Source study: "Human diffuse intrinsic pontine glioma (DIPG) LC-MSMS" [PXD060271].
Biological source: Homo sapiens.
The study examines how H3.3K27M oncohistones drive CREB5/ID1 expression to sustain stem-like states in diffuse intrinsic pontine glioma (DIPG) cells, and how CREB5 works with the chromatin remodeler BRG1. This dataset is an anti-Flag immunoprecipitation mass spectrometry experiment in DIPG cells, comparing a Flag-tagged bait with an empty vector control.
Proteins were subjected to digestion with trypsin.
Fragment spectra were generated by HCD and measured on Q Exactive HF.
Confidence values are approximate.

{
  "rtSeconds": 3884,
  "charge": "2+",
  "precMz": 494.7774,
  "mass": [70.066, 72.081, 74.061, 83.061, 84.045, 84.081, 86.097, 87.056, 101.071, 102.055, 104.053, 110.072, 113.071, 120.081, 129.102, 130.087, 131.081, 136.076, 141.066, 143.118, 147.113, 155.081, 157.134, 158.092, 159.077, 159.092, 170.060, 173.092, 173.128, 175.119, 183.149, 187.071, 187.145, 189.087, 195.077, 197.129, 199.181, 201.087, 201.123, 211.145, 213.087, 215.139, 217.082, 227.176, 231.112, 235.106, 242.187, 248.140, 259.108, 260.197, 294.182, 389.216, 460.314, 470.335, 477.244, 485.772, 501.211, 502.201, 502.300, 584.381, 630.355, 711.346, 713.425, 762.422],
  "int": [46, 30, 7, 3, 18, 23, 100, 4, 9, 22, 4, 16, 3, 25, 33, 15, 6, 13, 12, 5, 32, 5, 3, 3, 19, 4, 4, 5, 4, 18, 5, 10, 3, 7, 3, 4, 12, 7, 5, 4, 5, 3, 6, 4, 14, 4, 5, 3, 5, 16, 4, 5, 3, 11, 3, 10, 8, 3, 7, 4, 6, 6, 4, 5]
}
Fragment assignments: {"y1 +K": 147.113, "y2 +I": 260.197, "y4 +PI": 470.335, "y5 +N": 584.381, "y6 +E": 713.425, "y1-H2O": 129.102, "y1-NH3": 130.087, "y2-H2O": 242.187, "b2-NH3": 259.108, "b4-H2O": 501.211, "b4-NH3": 502.201, "b6-H2O": 711.346, "a1": 101.071, "a2": 248.140, "prec-H2O^2": 485.772, "int(PI-CO)": 183.149, "int(II-CO)": 199.181, "int(PI)": 211.145, "int(II)": 227.176, "imm(P)": 70.066, "imm(E-H2O)": 84.045, "imm(K-NH3)": 84.081, "imm(L/I)": 86.097, "imm(N)": 87.056, "imm(E)": 102.055, "imm(F)": 120.081}
Top hit: QFENPIIK (0.99)
Calculated monoisotopic mass: 987.5389 Da
Matched intensity: 61%
Cleavages seen: 5 of 7
Organism: Homo sapiens
Observed mass: 987.540 Da